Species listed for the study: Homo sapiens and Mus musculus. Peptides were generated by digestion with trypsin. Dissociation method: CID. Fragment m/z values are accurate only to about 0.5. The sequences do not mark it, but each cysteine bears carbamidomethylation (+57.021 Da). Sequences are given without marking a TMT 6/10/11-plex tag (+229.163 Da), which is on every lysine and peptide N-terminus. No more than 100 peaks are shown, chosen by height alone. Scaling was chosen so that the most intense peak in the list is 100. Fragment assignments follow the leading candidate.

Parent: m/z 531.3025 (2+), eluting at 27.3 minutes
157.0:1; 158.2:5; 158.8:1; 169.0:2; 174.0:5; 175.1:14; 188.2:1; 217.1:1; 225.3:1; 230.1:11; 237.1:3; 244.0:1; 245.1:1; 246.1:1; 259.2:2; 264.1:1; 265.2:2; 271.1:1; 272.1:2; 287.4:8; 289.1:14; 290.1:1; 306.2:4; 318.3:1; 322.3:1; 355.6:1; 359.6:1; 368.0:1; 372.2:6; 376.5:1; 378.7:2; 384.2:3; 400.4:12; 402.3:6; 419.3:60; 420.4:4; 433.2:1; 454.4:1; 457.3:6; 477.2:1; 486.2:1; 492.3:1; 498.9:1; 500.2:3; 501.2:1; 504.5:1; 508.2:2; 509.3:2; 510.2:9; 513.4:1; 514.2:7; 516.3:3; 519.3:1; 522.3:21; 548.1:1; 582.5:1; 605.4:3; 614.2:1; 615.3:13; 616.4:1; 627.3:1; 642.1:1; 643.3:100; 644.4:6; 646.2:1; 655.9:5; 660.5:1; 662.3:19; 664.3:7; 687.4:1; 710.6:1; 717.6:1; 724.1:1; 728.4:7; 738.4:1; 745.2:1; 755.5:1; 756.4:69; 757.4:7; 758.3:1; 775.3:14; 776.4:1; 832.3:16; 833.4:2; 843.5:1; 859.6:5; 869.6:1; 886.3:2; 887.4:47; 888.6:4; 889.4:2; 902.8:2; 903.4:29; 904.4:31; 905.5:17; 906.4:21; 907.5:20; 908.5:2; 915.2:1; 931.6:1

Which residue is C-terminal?
Arginine, R.

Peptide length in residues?
Residues: 8.

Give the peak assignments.
ion	m/z
y1 +R	175.1
y2 +M	306.2
y3 +L	419.3
y5 +GE	605.4
y6 +G	662.3
y7 +L	775.3
b1 +G	287.4
b2 +L	400.4
b3 +G	457.3
b4 +G	514.2
b5 +E	643.3
b6 +L	756.4
b7 +M	887.4
y1-NH3	158.2
y2-NH3	289.1
y3-NH3	402.3
a2	372.2
a5	615.3
a6	728.4
a7	859.6
precursor-H2O^2	522.3
y3 M+1	420.4
y7 M+1	776.4
b7 M+1	888.6

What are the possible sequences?
GLGGELMR
ID confidence: near certain, 99%
Lower-ranked matches: -

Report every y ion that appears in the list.
y1, y2, y3, y5, y6 and y7.